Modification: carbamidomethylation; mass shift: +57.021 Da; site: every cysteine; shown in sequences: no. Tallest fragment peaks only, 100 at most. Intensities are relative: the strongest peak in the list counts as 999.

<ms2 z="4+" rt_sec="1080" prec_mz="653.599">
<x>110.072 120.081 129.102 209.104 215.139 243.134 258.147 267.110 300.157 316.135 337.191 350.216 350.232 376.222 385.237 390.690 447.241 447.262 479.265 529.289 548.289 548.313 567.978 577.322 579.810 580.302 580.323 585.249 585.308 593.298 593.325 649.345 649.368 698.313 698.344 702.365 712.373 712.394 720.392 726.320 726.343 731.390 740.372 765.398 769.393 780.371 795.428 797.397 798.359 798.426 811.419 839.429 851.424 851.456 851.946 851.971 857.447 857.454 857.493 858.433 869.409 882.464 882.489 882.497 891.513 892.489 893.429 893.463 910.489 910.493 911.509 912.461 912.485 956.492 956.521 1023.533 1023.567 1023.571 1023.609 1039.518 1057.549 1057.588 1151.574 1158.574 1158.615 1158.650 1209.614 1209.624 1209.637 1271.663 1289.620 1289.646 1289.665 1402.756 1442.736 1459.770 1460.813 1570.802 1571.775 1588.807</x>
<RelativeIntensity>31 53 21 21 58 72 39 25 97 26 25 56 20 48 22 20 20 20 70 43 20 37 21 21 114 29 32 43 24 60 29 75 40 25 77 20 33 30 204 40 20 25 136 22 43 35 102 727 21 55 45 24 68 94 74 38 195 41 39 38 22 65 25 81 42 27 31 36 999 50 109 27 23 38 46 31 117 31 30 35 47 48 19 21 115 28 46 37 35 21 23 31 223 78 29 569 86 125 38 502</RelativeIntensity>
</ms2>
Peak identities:
376.222,y3+
447.262,y4+
548.313,y5+
649.345,y6+
720.392,y7+
857.447,y8+
956.521,y9+
1057.549,y10+
529.289,y10++
1158.615,y11+
579.810,y11++
1289.646,y12+
1402.756,y13+
1459.770,y14+
1588.807,y15+
851.456,y16++
350.216,b3+
479.265,b4+
593.298,b5+
740.372,b6+
797.397,b7+
910.489,b8+
1023.567,b9+
1209.624,b11+
129.102,y1-H2O+
258.147,y2-NH3+
702.365,y7-H2O+
839.429,y8-H2O+
1271.663,y12-H2O+
1442.736,y14-NH3+
1570.802,y15-H2O+
1571.775,y15-NH3+
780.371,b7-NH3+
390.690,b7-NH3++
893.463,b8-NH3+
769.393,b14-NH3++
1023.533,b19-H2O++
882.489,a8+
209.104,int(HA)
215.139,int(IE-CO)
243.134,int(IE)
267.110,int(HE)
300.157,int(IEG)
110.072,H immonium
120.081,F immonium
Leading candidate: VIHENFGIIEGLMTTVHATTATQK (prob. 0.99)
Modifications: none; Backbone bonds with an ion: 19 of 23; Protein match: Glyceraldehyde-3-phosphate dehydrogenase (A0A913IEG1); Position in protein: 169-192; Protein's organism: Strongyloides stercoralis; Observed mass: 2610.367 Da

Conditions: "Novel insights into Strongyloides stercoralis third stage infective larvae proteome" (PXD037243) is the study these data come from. Source species: Strongyloides stercoralis. Protease: trypsin. Acquisition instrument: TripleTOF 5600.